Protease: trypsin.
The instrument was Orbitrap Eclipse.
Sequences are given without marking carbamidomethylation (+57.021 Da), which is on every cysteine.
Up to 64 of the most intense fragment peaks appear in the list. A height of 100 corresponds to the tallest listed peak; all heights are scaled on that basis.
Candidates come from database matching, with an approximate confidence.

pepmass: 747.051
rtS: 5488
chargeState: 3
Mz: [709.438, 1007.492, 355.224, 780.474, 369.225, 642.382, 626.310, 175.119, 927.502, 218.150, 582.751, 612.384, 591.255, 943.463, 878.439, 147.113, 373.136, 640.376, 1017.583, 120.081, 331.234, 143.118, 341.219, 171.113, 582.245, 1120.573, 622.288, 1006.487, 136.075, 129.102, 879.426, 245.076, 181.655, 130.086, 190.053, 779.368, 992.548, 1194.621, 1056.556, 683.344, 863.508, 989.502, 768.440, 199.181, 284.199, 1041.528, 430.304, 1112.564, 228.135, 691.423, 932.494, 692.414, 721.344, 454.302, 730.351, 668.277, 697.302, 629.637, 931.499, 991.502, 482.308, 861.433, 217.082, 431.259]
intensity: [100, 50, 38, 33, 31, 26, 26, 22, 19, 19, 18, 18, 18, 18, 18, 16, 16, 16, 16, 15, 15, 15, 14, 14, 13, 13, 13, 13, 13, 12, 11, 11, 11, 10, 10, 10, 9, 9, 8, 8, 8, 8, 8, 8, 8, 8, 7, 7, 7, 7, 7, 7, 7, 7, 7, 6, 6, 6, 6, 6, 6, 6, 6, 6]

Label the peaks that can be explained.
{"y(1) +R": 175.12, "y(5)": 612.38, "y(6) +P": 709.44, "y(6)²⁺": 355.22, "y(7) +A": 780.47, "y(8) +M(ox)": 927.50, "y(9) +E": 1056.56, "b(2) +AV": 171.11, "b(3) +L": 284.20, "b(4) +G": 341.22, "b(5) +I": 454.30, "b(12)": 1041.53, "b(13) +A": 1112.56, "y(6)-NH3": 692.41, "y(8)-CH4SO": 863.51, "y(9)-CH4SO": 992.55, "a(2)": 143.12}

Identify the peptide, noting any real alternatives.
AVLGIDGSVDGGAAEM(ox)APPNLIR
Match confidence: 0.99

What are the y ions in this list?
y1, y5, y6, y7, y8 and y9.